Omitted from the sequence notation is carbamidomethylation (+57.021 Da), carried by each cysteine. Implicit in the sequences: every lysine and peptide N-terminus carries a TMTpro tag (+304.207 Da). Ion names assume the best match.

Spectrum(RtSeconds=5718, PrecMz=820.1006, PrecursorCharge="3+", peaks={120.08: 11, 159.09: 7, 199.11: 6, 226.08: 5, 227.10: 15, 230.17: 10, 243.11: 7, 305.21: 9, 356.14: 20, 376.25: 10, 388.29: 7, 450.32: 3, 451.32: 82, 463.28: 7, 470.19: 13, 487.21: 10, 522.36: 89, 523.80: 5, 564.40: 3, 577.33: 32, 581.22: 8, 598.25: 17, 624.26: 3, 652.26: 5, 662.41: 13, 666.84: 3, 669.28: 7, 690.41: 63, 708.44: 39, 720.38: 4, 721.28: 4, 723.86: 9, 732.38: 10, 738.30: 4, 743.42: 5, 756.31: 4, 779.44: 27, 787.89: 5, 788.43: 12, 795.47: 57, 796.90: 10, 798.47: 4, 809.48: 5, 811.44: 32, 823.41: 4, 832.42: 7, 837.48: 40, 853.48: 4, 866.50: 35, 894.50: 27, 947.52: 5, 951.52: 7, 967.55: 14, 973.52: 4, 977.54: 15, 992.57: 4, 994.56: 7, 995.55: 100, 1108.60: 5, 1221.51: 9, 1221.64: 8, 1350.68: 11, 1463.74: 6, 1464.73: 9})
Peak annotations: y1 +K at 451.32 | y2 +A at 522.36 | y3 +W at 708.44 | y4 +S at 795.47 | y5 +A at 866.50 | y6 +Q at 994.56 | y7 +N at 1108.60 | y10 +PEE at 1463.74 | y10++ at 732.38 | b1 +A at 376.25 | b2 +S at 463.28 | b3 +N at 577.33 | b4 +I at 690.41 | b5 +F at 837.48 | b6 +G at 894.50 | b7 +T at 995.55 | b9 +PE at 1221.64 | b10 +E at 1350.68 | b11 +N at 1464.73 | y10-NH3++ at 723.86 | b7-H2O at 977.54 | a4 at 662.41 | a5 at 809.48 | a7 at 967.55 | internal TP at 199.11 | internal PE at 227.10 | internal NQ at 243.11 | internal PEE at 356.14 | internal PEEN at 470.19 | internal PEENQ at 598.25 | internal PEENQA at 669.28 | imm. F at 120.08 | imm. W at 159.09 | tag ion at 305.21
Best hit: ASNIFGTPEENQASWAK
Estimated probability: 99%
Mods: only the fixed ones
Precursor error: +0.6 ppm
Bond coverage: 15 of 16
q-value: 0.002
Observed mass: 2457.280 Da
Specificity: one end was not made by the enzyme
Residues the ladder does not order: P8-E9

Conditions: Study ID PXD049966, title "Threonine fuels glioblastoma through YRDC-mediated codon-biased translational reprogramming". Sample: Homo sapiens. Sample details: strain: GSC456; material: glioblastoma stem cells; health: glioblastoma; fraction: 04. Protease for the digest: trypsin. Mass spectrometer Orbitrap Fusion Lumos, fragmentation HCD.